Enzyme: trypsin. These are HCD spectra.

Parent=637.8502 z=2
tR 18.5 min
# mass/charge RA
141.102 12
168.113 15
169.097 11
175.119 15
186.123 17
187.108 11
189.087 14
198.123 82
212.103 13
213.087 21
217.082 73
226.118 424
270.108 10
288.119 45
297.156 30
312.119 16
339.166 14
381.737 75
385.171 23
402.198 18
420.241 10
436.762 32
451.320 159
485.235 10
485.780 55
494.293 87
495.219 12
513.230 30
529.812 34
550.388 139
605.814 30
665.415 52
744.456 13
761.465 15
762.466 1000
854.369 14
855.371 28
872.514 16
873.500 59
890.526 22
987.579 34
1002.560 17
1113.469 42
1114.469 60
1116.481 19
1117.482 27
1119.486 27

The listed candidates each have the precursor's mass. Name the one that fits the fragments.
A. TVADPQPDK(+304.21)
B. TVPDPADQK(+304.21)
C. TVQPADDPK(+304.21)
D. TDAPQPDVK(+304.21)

TDAPQPDVK(+304.21), listed as D.

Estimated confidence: confident
Assignments: 762.466 -> y4, 226.118 -> int(PQ), 451.320 -> y1, 550.388 -> y2, 494.293 -> y6++, 198.123 -> int(PQ-CO), 381.737 -> y4++, 217.082 -> b2, 873.500 -> y5-NH3, 485.780 -> y6-NH3++, 665.415 -> y3, 288.119 -> b3, 987.579 -> y6, 529.812 -> y7++, 436.762 -> y5-H2O++, 297.156 -> int(APQ), 513.230 -> b5, 385.171 -> b4, 890.526 -> y5, 213.087 -> int(PD), 872.514 -> y5-H2O, 189.087 -> a2, 744.456 -> y4-H2O, 495.219 -> b5-H2O, 141.102 -> int(AP-CO), 169.097 -> int(AP), 270.108 -> b3-H2O, 485.235 -> a5